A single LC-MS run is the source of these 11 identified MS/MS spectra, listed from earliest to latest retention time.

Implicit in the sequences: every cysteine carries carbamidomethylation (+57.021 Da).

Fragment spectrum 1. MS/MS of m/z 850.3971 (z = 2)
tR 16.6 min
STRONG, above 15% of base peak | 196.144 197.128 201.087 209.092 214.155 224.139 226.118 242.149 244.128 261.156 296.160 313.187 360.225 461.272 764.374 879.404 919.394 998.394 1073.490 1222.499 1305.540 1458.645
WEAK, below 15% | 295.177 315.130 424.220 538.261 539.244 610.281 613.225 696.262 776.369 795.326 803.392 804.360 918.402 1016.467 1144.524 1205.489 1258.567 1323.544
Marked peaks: 261.156: y2, 360.225: y3, 461.272: y4, 764.374: y7, 879.404: y8, 1016.467: y9, 1073.490: y10, 1144.524: y11, 1258.567: y12, 1458.645: y14, 242.149: b2, 313.187: b3, 244.128: y2-NH3, 224.139: b2-H2O, 295.177: b3-H2O, 296.160: b3-NH3, 424.220: b4-H2O, 538.261: b5-H2O, 539.244: b5-NH3, 610.281: b6-NH3, 804.360: b8-NH3, 918.402: b9-H2O, 919.394: b9-NH3, 1222.499: b12-NH3, 1323.544: b13-NH3, 214.155: a2, 201.087: internal-AE, 315.130: internal-AEN
Shortlist:
#1 QLAENAGHDSTDTVNK - 0.99
Elemental formula: C68H110N22O29
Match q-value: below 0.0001
Taxon: Leishmania mexicana
Precursor neutral mass: 1698.780 Da
Order taken from the database: Q1-L2, S10-D12, N15-K16

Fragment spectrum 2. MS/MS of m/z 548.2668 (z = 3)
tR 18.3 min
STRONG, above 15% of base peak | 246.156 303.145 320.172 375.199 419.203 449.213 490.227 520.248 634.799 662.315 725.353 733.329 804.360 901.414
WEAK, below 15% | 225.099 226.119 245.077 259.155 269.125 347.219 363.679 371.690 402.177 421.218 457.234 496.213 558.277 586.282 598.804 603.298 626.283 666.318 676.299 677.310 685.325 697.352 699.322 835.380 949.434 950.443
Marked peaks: 246.156: y2, 375.199: y3, 490.227: y4, 676.299: y5, 733.329: y6, 804.360: y7, 901.414: y8, 662.315: y11++, 320.172: b2, 457.234: b3, 586.282: b4, 371.690: b5++, 634.799: b10++, 699.322: b11++, 303.145: b2-NH3, 725.353: b5-NH3, 626.283: b10-NH3++, 558.277: a4, 226.119: internal-PAG, 245.077: internal-DE
Shortlist:
#1 YRHERPAGWDEAR - 0.99
Elemental formula: C71H103N25O21
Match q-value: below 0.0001
Taxon: Leishmania mexicana
Precursor neutral mass: 1641.779 Da
Order taken from the database: Y1-R2, A12-R13

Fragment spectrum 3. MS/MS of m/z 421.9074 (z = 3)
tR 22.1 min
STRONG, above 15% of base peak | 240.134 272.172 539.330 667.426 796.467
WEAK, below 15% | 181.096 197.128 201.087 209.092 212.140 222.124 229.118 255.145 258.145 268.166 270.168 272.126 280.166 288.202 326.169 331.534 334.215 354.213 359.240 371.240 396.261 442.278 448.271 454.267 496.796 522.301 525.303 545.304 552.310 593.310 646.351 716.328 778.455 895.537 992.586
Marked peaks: 272.172: y2, 371.240: y3, 442.278: y4, 539.330: y5, 270.168: y5++, 667.426: y6, 334.215: y6++, 796.467: y7, 895.537: y8, 448.271: y8++, 992.586: y9, 496.796: y9++, 331.534: y9+++, 272.126: b3, 545.304: b11++, 255.145: y2-NH3, 354.213: y3-NH3, 522.301: y5-NH3, 778.455: y7-H2O, 552.310: y10-H2O++, 197.128: internal-PV, 201.087: internal-AE, 229.118: internal-VE, 240.134: internal-EK-H2O, 258.145: internal-EK, 268.166: internal-PAV, 326.169: internal-EPV, 396.261: internal-KPAV, 454.267: internal-PVEK
Shortlist:
#1 AAEPVEKPAVPR - 0.99
Elemental formula: C56H94N16O17
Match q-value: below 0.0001
Taxon: Leishmania mexicana
Precursor neutral mass: 1262.700 Da
Order taken from the database: A1-E3

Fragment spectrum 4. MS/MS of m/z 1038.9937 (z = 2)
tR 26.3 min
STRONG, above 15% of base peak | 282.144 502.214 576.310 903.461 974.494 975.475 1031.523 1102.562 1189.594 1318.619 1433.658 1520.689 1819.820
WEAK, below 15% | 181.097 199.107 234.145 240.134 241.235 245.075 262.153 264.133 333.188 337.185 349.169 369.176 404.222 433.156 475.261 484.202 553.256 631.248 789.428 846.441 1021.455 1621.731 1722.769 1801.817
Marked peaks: 262.153: y2, 333.188: y3, 404.222: y4, 475.261: y5, 576.310: y6, 789.428: y9, 846.441: y10, 903.461: y11, 974.494: y12, 1031.523: y13, 1102.562: y14, 1189.594: y15, 1318.619: y16, 1433.658: y17, 1520.689: y18, 1621.731: y19, 1722.769: y20, 1819.820: y21, 1801.817: y21-H2O, 240.134: b3-H2O, 337.185: b4-H2O, 181.097: internal-PT-H2O, 199.107: internal-PT, 245.075: internal-DE, 433.156: internal-TSDE, 502.214: internal-PTTSD
Shortlist:
#1 GTVPTTSDESAGAGGGGVTAAASR - 0.99
Elemental formula: C82H137N27O36
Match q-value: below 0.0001
Taxon: Leishmania mexicana
Precursor neutral mass: 2075.973 Da
Order taken from the database: G1-V3, G16-V18, S23-R24

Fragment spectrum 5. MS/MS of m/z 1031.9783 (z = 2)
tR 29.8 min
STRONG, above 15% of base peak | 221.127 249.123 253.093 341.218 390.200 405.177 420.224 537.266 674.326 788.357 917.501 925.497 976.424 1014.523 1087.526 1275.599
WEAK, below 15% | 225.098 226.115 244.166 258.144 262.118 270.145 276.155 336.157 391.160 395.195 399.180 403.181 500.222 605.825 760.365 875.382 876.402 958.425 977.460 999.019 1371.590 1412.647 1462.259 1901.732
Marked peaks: 276.155: y2, 390.200: y3, 537.266: y4, 674.326: y5, 1087.526: y9, 1275.599: y11, 1412.647: y12, 249.123: b2, 336.157: b3, 788.357: b7, 875.382: b8, 976.424: b9, 258.144: y2-H2O, 405.177: b4-H2O, 958.425: b9-H2O, 221.127: a2, 760.365: a7, 225.098: internal-HS, 253.093: internal-DH, 262.118: internal-FN, 391.160: internal-FNE, 399.180: internal-HFN, 403.181: internal-SSLD, 500.222: internal-NTHF
Shortlist:
#1 TFSSLDHSTPTNTHFNEK - 0.99
Elemental formula: C89H131N25O32
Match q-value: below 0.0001
Taxon: Leishmania mexicana
Precursor neutral mass: 2061.942 Da
Order taken from the database: T1-F2, S4-D6, P10-T13, E17-K18

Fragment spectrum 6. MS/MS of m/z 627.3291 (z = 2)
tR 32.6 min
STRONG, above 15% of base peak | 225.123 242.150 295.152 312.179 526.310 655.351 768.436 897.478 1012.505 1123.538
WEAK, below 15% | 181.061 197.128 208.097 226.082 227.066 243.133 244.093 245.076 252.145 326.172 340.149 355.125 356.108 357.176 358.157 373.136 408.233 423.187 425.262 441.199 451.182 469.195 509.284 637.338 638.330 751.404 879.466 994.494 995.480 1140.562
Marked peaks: 312.179: y2, 425.262: y3, 526.310: y4, 655.351: y5, 768.436: y6, 897.478: y7, 1012.505: y8, 1140.562: y9, 242.150: b2, 357.176: b3, 295.152: y2-NH3, 408.233: y3-NH3, 509.284: y4-NH3, 637.338: y5-H2O, 638.330: y5-NH3, 751.404: y6-NH3, 879.466: y7-H2O, 994.494: y8-H2O, 995.480: y8-NH3, 1123.538: y9-NH3, 225.123: b2-NH3, 340.149: b3-NH3, 469.195: b4-NH3, 227.066: internal-DE-H2O, 243.133: internal-EL, 244.093: internal-QD, 245.076: internal-DE, 355.125: internal-QDE-H2O, 373.136: internal-QDE
Shortlist:
#1 LQDELETLHR - 0.99
Elemental formula: C53H88N16O19
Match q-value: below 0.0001
Taxon: Leishmania mexicana
Precursor neutral mass: 1252.644 Da
Order taken from the database: H9-R10

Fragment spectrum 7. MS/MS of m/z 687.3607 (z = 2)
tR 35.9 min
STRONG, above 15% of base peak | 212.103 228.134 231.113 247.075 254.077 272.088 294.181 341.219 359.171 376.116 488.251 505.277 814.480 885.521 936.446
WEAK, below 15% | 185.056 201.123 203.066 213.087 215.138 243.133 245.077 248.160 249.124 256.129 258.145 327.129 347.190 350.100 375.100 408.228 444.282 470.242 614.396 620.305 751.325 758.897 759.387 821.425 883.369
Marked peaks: 614.396: y5, 814.480: y7, 885.521: y8, 247.075: b2, 376.116: b3
Shortlist:
#1 MDELAAETLRPK - 0.90
Elemental formula: C58H100N16O20S
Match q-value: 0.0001
Taxon: Leishmania mexicana
Precursor neutral mass: 1372.707 Da
Order taken from the database: M1-D2, A6-E7, T8-K12

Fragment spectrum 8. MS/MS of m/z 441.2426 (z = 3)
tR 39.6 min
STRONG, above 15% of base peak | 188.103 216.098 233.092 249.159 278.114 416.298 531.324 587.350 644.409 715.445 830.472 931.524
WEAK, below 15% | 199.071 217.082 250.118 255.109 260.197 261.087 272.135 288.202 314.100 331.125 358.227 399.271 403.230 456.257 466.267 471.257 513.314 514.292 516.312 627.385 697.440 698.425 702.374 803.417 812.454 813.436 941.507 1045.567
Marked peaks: 260.197: y2, 416.298: y3, 531.324: y4, 644.409: y5, 715.445: y6, 358.227: y6++, 830.472: y7, 931.524: y8, 466.267: y8++, 1045.567: y9, 399.271: y3-NH3, 513.314: y4-H2O, 627.385: y5-NH3, 697.440: y6-H2O, 698.425: y6-NH3, 812.454: y7-H2O, 249.159: a2, 188.103: internal-NT-CO, 199.071: internal-TD-H2O, 216.098: internal-NT, 217.082: internal-TD, 250.118: internal-YN-CO, 272.135: internal-DR, 278.114: internal-YN, 331.125: internal-NTD, 456.257: internal-ALDR
Shortlist:
#1 LYNTDALDRLK - 0.99
Elemental formula: C58H96N16O19
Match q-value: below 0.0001
Taxon: Leishmania mexicana
Precursor neutral mass: 1320.706 Da
Order taken from the database: L1-Y2, L10-K11

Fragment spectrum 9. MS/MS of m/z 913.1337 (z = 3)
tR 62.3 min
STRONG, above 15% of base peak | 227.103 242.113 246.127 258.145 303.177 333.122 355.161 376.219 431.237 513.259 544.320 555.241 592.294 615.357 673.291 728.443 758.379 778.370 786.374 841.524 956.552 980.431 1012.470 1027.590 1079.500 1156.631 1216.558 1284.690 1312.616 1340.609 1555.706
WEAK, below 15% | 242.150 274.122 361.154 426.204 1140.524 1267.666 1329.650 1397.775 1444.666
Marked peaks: 303.177: y2, 431.237: y3, 544.320: y4, 615.357: y5, 728.443: y6, 841.524: y7, 956.552: y8, 1027.590: y9, 1156.631: y10, 1284.690: y11, 1397.775: y12, 513.259: b4, 673.291: b5, 786.374: b6, 1012.470: b8, 1140.524: b9, 1340.609: b11, 1267.666: y11-NH3, 758.379: a6, 1312.616: a11, 227.103: internal-PE, 242.150: internal-LQ, 246.127: internal-CI-CO, 274.122: internal-CI, 355.161: internal-PEQ, 555.241: internal-PEQAE
Shortlist:
#1 RCPVCIPEQAELQEADLLALQQR - 0.99
Elemental formula: C115H193N35O38S2
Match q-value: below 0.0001
Taxon: Leishmania mexicana
Precursor neutral mass: 2736.379 Da
Order taken from the database: R1-V4, P7-E8, A10-E11, Q22-R23
Looks chimeric with: TACLSNEEFIQDLHVSDWSETQK (3+, m/z 913.09): 333.122: b3, 376.219: y3, 592.294: y5, 778.370: y6, 980.431: y8, 1079.500: y9, 1216.558: y10, 1329.650: y11, 1444.666: y12

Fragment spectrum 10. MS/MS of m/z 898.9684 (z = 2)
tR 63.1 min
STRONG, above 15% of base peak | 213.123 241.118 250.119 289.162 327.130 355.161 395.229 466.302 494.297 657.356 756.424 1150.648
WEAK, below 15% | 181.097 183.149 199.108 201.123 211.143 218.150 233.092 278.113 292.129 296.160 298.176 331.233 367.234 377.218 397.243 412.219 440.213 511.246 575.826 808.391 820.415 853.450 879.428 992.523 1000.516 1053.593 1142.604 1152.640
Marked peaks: 853.450: y7, 1000.516: y8, 1142.604: y10, 211.143: b2, 183.149: a2
Shortlist:
#1 LPLDTDAAFHVLEAER - 0.90
Elemental formula: C80H125N21O26
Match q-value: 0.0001
Taxon: Leishmania mexicana
Precursor neutral mass: 1795.922 Da
Order taken from the database: L1-P2, L3-D6, H10-R16

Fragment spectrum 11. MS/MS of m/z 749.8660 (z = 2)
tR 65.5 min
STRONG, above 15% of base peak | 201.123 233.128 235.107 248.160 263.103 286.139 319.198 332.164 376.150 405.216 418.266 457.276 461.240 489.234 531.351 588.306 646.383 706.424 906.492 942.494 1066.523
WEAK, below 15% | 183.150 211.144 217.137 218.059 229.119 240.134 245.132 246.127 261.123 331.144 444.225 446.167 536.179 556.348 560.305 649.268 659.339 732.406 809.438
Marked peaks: 248.160: y2, 319.198: y3, 418.266: y4, 531.351: y5, 646.383: y6, 809.438: y7, 906.492: y8, 1066.523: y9, 286.139: b3, 376.150: internal-PYD, 489.234: internal-PYDL, 536.179: internal-CPYD, 588.306: internal-PYDLV, 659.339: internal-PYDLVA
Shortlist:
#1 GLDFCPYDLVATK - 0.99
Elemental formula: C68H103N15O21S
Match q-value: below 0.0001
Taxon: Leishmania mexicana
Precursor neutral mass: 1497.717 Da
Order taken from the database: G1-D3, T12-K13
Looks chimeric with: SLMLLGDVDVPAAAK (2+, m/z 750.41): 201.123: b2, 332.164: b3, 457.276: y5, 556.348: y6, 942.494: y10

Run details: The sample under study is from Leishmania mexicana MHOM/GT/2001/U1103. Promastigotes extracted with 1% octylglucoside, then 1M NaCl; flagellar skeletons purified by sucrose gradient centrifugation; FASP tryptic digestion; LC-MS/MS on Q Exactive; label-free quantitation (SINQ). Sample conditions: strain: MHOM/GT/2001/U1103 Cas9 T7; material: flagellar skeletons (axonemes) of promastigotes; genotype: parental (Cas9 T7); extract: detergent- and salt-insoluble flagellar skeleton fraction. Digestion: trypsin. Measured on Q Exactive (HCD).